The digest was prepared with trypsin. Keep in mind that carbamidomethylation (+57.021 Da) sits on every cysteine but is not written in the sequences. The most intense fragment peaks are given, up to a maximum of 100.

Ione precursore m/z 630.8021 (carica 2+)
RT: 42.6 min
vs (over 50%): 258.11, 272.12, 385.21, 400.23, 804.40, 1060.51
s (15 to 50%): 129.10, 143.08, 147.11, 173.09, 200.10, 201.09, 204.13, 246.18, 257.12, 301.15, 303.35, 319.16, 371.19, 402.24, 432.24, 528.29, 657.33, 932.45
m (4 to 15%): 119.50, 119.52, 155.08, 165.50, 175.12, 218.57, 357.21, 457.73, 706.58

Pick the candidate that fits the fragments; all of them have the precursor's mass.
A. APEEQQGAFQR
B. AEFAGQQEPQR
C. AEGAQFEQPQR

(C)
Matches among the b and y ions: 1 for A, 5 for B and 9 for C.

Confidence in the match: 99%
Interpreted peaks:
173.09,a2
175.12,y1
200.10,int. AQ
201.09,b2
257.12,int. GAQ
258.11,b3
400.23,y3
457.73,y7-H2O(2+)
528.29,y4
657.33,y5
804.40,y6
932.45,y7
1060.51,y9